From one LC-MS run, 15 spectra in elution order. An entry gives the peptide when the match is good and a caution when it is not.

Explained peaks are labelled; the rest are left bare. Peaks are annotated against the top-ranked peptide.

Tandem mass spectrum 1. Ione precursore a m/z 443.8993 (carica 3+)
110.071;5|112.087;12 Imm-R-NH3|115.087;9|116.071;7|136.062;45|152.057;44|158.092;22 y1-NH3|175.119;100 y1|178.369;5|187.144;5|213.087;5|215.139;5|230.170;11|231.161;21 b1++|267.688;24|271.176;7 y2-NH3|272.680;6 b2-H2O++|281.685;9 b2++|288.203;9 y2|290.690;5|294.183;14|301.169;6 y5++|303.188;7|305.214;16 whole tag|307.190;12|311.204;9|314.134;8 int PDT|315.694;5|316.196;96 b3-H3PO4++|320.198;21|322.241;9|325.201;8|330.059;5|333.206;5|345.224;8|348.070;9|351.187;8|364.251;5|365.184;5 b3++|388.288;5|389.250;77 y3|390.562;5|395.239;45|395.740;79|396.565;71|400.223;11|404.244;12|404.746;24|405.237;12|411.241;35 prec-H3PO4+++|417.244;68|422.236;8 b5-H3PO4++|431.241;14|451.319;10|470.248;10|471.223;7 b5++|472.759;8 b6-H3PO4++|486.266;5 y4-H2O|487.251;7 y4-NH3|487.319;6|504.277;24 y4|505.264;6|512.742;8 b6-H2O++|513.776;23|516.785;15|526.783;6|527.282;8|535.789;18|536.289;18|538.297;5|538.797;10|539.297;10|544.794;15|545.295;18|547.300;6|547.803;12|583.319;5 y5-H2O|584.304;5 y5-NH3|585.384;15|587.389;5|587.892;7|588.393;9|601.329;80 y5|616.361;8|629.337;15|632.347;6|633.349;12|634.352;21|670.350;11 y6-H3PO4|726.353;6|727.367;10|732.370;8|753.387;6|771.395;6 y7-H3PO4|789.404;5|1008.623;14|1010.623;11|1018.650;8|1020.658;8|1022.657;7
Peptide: (tmtpro)-RTS(ph)PDTLR
Confidence in the match: very likely, 90%
Next best: (tmtpro)-RT(ph)SPDTLR (long shot, 5%)

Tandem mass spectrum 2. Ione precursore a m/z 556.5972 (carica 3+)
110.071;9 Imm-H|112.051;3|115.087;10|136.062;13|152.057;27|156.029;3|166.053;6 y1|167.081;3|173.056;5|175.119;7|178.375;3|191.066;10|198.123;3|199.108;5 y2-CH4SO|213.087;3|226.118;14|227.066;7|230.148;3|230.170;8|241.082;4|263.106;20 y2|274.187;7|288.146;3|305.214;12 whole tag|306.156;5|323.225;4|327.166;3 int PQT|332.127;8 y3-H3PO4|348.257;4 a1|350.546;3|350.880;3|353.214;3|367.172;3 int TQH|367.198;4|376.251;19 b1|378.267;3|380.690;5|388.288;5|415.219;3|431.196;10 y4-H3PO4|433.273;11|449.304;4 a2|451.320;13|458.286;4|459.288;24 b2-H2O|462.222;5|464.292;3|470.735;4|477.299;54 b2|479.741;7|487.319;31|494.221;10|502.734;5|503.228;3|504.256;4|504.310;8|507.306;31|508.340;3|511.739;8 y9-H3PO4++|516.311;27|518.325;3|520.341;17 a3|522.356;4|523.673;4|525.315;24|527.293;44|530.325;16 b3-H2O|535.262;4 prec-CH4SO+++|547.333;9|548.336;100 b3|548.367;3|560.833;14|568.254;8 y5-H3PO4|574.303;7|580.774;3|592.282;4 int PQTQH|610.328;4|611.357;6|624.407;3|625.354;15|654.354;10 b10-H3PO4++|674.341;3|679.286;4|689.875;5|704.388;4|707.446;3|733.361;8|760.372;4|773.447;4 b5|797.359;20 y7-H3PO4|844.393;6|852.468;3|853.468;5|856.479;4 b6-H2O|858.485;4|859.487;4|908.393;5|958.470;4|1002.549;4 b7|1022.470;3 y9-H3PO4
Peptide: (tmtpro)-ATAPQTQHVS(ph)PM(ox)
Confidence in the match: likely, 75%
Next best: (tmtpro)-ATAPQTQHVS(ph)P(ox)M (long shot, 20%)

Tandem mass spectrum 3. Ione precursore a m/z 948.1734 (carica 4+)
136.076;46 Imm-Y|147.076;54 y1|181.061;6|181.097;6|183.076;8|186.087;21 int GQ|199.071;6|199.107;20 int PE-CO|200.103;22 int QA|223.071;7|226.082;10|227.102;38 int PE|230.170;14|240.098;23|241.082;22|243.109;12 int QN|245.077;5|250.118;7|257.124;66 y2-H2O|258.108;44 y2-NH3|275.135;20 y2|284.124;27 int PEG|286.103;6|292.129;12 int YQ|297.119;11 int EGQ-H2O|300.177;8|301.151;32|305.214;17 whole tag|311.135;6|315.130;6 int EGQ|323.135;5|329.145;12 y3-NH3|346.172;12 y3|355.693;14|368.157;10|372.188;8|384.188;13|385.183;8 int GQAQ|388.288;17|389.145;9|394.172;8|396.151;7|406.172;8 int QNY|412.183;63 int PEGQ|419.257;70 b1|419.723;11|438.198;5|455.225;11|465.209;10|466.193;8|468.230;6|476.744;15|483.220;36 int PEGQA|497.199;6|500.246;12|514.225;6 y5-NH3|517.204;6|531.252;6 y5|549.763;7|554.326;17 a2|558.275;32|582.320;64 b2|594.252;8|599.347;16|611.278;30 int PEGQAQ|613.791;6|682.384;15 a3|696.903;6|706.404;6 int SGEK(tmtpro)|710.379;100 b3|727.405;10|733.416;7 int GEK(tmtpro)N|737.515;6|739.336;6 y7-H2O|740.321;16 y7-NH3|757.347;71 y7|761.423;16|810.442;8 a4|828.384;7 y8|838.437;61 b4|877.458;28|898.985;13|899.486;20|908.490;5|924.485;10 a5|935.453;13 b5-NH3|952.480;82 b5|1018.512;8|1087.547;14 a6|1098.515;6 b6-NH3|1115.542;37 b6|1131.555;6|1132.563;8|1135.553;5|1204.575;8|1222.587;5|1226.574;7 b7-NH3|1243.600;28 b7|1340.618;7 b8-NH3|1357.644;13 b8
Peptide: (tmtpro)-NYQQNYQNS(ph)ESGEK(tmtpro)NEGSESAPEGQAQQ
Confidence in the match: toss-up, 40%
Next best: (tmtpro)-NYQQNYQNSESGEK(tmtpro)NEGS(ph)ESAPEGQAQQ (long shot, 20%); (tmtpro)-NYQQNYQNSESGEK(tmtpro)NEGSES(ph)APEGQAQQ (long shot, 20%); (tmtpro)-NYQQNYQNSES(ph)GEK(tmtpro)NEGSESAPEGQAQQ (long shot, 20%)

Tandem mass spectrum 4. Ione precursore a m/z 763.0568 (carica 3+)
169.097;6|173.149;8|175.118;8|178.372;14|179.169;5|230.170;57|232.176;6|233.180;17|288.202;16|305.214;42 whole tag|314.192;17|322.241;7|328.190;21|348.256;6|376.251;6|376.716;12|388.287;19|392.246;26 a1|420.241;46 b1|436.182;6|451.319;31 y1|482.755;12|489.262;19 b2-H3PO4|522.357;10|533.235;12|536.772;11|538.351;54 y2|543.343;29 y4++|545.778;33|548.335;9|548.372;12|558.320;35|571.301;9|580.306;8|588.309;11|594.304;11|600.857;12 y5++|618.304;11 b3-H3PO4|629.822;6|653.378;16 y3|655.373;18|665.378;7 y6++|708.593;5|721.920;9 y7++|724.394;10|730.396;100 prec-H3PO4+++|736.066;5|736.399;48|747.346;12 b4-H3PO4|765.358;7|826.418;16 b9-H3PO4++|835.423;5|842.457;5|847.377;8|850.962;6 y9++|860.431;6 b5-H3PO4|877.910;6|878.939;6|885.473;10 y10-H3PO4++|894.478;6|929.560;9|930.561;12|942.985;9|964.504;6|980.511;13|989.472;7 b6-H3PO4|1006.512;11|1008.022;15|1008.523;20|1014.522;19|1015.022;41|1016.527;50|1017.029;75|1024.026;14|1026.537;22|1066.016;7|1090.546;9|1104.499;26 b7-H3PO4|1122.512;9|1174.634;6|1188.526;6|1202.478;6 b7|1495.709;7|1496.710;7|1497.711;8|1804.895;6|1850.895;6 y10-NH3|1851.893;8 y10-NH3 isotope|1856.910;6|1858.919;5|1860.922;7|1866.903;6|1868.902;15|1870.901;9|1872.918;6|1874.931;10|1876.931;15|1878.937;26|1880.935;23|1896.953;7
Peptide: (tmtpro)-DS(ph)EELEDK(tmtpro)DSK(tmtpro)
Confidence in the match: near certain, 99%

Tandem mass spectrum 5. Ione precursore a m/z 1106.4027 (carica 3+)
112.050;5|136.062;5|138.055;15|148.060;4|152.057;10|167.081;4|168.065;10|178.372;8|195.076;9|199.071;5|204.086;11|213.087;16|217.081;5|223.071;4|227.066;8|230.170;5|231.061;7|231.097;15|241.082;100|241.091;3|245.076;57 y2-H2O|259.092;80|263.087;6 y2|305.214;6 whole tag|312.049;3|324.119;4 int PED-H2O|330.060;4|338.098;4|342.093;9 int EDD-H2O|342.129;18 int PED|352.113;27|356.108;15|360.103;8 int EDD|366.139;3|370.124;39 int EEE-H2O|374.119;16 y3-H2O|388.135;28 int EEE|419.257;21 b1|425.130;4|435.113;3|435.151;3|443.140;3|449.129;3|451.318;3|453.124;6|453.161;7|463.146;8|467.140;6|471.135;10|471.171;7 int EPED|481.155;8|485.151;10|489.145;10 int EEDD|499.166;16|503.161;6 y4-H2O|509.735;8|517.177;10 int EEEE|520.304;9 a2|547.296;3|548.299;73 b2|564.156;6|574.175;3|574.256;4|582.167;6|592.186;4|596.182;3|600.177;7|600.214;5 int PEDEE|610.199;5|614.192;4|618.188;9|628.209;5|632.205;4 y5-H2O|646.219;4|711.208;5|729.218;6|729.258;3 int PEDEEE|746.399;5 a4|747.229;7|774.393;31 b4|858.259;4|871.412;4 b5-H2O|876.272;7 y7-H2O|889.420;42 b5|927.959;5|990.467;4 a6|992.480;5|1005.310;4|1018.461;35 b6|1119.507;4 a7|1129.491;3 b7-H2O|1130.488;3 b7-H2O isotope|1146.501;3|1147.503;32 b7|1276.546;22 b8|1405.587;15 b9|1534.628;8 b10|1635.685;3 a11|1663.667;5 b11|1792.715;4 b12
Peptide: (tmtpro)-NEPEDEEEEEEEEEEEDDEEEEED
Confidence in the match: near certain, 99%

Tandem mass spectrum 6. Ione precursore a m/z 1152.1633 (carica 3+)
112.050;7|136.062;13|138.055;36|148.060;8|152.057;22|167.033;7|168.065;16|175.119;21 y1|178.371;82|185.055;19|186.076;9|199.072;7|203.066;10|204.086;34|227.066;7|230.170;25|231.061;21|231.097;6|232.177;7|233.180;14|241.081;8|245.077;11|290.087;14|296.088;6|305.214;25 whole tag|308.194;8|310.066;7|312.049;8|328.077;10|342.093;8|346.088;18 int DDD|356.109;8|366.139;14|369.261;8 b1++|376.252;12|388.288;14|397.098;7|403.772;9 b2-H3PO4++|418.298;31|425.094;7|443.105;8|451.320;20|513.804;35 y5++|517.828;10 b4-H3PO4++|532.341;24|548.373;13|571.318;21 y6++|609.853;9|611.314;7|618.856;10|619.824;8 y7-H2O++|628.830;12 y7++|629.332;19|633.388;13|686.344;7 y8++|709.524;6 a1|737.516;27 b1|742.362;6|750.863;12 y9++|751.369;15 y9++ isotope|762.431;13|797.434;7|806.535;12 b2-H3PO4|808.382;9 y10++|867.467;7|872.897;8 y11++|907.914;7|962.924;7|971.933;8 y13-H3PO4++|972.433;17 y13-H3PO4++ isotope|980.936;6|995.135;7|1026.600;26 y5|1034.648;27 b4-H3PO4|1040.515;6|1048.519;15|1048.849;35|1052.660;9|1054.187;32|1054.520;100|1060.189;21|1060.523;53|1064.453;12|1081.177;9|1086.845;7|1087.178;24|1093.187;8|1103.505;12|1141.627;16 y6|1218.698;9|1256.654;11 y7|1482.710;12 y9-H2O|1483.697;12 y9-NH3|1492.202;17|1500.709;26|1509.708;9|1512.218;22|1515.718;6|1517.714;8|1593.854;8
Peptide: (tmtpro)-K(tmtpro)S(ph)LDS(ph)DES(ph)EDEDDDYQQK(tmtpro)R
Confidence in the match: near certain, 99%

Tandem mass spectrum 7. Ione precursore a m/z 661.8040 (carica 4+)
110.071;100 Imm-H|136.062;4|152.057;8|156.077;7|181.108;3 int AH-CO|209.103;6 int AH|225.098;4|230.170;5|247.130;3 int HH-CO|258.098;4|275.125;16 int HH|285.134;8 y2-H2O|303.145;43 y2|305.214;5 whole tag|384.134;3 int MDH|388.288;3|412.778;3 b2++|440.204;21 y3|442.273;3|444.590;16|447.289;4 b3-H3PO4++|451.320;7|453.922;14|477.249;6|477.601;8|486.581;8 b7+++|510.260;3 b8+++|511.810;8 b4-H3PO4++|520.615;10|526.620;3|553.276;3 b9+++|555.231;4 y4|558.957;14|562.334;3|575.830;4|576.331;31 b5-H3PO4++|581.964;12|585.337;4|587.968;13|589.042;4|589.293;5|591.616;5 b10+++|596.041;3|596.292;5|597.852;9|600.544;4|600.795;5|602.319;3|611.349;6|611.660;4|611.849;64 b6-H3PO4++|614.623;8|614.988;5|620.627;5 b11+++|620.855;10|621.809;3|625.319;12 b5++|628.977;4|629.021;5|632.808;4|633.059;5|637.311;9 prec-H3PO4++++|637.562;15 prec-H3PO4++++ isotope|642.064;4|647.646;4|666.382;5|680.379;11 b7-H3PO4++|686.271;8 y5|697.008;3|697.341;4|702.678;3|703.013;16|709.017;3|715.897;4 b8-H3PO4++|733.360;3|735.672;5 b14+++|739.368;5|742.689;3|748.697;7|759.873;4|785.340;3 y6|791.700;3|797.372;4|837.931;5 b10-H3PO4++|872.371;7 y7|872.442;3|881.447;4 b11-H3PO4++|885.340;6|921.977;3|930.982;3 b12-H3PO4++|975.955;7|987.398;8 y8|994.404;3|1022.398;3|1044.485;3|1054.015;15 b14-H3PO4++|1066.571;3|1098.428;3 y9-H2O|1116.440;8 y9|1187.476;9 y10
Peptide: (tmtpro)-SK(tmtpro)S(ph)EEAHAEDSVMDHHF
Confidence in the match: likely, 80%
Next best: (tmtpro)-S(ph)K(tmtpro)SEEAHAEDSVMDHHF (long shot, 20%)

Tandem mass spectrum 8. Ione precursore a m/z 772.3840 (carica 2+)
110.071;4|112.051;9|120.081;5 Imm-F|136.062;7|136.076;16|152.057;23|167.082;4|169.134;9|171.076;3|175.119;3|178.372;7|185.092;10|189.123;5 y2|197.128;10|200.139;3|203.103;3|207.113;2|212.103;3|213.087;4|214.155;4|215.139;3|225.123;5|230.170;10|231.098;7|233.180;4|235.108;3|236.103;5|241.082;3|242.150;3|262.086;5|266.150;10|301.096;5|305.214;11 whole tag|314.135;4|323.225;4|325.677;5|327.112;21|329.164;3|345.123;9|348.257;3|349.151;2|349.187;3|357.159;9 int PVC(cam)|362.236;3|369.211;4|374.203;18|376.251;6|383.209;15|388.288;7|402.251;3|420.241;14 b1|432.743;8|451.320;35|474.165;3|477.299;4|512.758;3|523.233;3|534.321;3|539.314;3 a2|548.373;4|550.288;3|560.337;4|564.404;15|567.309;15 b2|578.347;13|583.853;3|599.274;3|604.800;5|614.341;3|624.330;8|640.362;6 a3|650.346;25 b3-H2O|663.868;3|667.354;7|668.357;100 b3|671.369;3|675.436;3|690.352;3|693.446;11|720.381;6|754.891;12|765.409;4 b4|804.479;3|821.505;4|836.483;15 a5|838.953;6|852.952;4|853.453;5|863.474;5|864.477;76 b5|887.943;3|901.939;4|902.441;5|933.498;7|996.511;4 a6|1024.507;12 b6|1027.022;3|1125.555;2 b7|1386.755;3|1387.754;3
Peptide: (tmtpro)-DFTPVC(cam)TTELG
Confidence in the match: near certain, 99%

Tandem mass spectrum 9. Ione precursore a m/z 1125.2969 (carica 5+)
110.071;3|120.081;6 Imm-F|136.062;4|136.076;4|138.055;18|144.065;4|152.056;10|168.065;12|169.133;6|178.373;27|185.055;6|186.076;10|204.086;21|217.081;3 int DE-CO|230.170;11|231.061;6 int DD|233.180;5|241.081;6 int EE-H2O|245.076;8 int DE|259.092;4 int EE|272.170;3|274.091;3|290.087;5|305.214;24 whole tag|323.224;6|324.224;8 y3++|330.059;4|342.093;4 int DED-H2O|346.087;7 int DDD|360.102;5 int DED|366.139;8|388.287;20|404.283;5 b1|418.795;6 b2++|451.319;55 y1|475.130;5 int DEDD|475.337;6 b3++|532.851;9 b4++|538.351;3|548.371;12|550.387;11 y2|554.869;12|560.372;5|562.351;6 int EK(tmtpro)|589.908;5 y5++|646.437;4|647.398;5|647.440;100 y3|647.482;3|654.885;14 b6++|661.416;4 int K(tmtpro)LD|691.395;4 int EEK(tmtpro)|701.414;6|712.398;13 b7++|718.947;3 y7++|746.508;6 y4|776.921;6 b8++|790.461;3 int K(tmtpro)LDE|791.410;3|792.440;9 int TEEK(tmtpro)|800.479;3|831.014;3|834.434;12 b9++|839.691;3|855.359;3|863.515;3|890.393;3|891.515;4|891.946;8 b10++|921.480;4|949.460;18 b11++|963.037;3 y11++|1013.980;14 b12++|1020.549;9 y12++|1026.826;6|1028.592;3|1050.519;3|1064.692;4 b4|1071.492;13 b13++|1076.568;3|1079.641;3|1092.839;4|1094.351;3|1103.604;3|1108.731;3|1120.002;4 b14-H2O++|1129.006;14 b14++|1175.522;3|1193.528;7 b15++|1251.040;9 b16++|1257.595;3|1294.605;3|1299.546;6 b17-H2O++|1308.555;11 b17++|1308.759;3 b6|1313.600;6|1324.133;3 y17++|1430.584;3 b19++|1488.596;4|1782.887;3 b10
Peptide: (tmtpro)-VK(tmtpro)LDEDDEDDDEDDEDDEDDDDDDFDEEETEEK(tmtpro)VPVK(tmtpro) isolated at M+1
Confidence in the match: near certain, 99%

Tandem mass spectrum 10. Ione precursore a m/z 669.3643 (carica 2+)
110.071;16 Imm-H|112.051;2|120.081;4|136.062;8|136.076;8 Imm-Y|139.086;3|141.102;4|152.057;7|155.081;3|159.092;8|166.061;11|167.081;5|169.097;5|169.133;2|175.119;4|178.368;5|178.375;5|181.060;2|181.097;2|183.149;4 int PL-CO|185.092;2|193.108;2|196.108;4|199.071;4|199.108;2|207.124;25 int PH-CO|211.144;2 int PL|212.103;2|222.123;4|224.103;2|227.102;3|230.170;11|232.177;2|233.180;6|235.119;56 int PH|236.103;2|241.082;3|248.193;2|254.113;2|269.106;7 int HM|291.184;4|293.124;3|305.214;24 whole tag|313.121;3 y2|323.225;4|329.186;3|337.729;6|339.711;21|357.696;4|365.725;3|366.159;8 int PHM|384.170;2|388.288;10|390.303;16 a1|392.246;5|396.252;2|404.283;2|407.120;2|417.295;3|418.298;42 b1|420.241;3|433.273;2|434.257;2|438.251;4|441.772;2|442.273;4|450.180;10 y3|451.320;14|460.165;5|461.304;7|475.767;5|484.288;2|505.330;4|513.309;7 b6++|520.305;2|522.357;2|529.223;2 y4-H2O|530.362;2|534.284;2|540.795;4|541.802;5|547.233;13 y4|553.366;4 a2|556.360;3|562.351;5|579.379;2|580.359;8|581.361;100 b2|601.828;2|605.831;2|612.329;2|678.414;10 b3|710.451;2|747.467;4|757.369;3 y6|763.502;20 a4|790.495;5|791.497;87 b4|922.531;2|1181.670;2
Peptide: (tmtpro)-IYPLPHMY
Confidence in the match: near certain, 98%

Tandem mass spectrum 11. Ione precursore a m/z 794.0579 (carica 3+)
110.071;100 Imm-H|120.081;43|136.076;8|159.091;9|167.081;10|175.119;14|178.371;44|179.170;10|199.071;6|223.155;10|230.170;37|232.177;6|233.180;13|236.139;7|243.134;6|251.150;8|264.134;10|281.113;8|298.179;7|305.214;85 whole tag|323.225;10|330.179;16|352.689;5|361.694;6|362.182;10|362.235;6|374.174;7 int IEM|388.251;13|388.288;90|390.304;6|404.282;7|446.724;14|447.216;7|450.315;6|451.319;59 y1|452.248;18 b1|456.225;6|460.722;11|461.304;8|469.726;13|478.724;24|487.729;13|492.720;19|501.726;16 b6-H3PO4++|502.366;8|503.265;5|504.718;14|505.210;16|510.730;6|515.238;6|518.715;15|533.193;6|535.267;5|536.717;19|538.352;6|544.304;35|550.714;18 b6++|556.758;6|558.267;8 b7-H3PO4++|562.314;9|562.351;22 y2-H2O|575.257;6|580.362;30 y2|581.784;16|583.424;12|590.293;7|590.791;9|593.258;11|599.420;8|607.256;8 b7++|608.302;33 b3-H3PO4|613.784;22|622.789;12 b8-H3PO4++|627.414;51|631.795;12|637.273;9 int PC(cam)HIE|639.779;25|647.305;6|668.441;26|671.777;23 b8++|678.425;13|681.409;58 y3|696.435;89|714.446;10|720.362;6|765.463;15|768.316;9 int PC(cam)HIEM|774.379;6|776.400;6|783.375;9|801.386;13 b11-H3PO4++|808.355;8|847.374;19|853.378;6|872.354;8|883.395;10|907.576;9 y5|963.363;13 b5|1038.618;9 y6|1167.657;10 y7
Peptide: (tmtpro)-M(ox)SS(ph)PC(cam)HIEMILTEK(tmtpro)
Confidence in the match: likely, 80%
Next best: (tmtpro)-M(ox)S(ph)SPC(cam)HIEMILTEK(tmtpro) (long shot, 20%)

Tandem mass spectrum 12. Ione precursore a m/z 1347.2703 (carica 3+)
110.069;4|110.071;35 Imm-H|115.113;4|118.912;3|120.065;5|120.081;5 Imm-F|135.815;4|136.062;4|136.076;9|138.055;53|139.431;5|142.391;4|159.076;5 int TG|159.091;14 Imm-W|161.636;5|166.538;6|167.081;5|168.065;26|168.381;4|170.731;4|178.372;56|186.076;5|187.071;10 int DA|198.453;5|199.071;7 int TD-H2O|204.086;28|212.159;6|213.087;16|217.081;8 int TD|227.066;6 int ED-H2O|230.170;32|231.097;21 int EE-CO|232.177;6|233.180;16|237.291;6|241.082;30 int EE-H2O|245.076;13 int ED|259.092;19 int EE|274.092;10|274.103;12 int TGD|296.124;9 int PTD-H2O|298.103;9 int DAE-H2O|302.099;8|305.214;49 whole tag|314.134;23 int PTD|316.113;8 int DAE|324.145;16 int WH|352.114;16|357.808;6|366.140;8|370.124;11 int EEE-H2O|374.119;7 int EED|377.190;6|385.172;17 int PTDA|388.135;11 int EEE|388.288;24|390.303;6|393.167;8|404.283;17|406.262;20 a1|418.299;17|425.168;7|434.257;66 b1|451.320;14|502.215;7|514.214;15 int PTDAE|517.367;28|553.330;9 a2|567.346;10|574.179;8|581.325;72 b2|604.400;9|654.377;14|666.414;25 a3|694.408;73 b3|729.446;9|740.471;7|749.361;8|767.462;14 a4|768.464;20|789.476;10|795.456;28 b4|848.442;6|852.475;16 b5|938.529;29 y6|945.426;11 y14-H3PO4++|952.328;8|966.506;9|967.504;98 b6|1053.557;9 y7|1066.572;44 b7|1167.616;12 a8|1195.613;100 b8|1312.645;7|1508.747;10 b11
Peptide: (tmtpro)-EFITGDVEPTDAESAWHS(ph)ENEEEDK(tmtpro)LAGDM
Confidence in the match: likely, 75%
Next best: (tmtpro)-EFITGDVEPTDAES(ph)AWHSENEEEDK(tmtpro)LAGDM (long shot, 10%)

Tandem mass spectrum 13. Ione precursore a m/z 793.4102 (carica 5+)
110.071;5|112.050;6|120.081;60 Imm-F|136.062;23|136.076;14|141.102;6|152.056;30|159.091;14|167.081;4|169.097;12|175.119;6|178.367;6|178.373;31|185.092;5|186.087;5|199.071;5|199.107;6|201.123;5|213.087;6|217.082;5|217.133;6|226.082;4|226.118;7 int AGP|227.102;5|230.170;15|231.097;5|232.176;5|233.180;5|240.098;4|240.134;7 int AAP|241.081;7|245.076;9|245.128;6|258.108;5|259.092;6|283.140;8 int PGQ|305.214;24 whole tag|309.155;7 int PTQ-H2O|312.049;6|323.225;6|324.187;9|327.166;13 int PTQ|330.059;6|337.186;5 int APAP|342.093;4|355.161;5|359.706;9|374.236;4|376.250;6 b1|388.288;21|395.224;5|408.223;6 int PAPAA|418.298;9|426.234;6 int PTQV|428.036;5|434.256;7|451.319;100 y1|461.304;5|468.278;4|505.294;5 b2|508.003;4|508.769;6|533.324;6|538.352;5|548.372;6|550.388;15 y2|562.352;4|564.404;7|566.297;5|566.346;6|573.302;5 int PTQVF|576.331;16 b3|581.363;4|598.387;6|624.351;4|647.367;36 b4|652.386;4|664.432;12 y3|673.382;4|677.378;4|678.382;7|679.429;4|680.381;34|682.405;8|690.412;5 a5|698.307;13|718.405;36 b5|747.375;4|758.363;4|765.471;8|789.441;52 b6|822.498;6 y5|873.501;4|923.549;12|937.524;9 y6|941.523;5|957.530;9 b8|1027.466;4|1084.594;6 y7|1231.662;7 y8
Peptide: (tmtpro)-AEAAAAPAPAAGPGQMSFTFASPTQVFFDSANVK(tmtpro)
Confidence in the match: very likely, 90%

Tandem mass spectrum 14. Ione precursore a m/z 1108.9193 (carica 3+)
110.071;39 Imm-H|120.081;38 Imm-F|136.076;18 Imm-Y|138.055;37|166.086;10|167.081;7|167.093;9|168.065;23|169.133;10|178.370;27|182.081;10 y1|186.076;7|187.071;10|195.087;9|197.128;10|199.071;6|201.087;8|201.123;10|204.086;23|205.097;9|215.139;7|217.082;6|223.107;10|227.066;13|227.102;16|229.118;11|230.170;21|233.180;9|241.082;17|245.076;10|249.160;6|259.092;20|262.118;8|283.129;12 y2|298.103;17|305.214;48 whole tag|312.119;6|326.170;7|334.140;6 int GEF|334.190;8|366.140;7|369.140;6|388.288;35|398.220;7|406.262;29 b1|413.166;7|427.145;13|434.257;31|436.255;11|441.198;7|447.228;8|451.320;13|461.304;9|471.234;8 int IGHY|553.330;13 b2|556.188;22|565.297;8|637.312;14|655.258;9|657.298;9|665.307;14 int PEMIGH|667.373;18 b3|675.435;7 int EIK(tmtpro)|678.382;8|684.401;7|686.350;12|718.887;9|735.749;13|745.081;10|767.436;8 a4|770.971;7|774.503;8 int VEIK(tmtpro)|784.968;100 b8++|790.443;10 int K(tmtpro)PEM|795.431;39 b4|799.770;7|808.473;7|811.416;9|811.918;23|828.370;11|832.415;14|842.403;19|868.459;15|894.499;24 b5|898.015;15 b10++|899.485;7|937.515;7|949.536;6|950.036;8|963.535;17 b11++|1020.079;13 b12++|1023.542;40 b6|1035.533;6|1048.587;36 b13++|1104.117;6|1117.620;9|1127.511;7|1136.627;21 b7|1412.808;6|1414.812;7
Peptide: (tmtpro)-TFNQVEIK(tmtpro)PEMIGHYLGEFSITY
Confidence in the match: near certain, 99%

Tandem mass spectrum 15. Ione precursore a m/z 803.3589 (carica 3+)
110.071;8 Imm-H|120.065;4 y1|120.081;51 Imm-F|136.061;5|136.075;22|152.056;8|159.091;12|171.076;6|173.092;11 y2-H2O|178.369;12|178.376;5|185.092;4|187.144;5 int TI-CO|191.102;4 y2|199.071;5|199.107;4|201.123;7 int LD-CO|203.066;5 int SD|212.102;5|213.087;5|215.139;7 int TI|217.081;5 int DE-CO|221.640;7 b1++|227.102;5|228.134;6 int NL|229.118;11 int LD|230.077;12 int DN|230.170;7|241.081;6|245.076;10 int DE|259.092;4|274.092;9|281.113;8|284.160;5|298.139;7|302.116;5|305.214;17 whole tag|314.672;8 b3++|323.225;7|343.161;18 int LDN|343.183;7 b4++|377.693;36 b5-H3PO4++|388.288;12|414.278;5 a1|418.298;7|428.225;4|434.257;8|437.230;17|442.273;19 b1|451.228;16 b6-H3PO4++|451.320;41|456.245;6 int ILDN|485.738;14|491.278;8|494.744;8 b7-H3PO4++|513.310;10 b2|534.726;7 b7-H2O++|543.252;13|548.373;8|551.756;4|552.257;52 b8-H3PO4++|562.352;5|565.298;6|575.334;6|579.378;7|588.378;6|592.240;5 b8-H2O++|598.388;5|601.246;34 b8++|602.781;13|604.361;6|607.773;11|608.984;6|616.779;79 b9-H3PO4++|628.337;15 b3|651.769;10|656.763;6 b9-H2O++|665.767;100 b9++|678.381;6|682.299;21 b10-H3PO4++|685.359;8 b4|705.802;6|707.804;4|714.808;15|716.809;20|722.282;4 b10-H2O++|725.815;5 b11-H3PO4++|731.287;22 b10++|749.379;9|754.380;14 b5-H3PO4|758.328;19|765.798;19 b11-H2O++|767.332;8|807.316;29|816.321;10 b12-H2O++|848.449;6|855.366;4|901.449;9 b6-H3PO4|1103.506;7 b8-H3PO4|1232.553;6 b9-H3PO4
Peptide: (tmtpro)-HADGS(ph)FSDEMSTILDNLAT
Confidence in the match: near certain, 99%

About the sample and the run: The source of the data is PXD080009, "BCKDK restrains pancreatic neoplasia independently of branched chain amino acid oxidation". organism=Mus musculus. Enzyme: trypsin. Spectra were acquired by HCD fragmentation; the instrument was Orbitrap Fusion Lumos.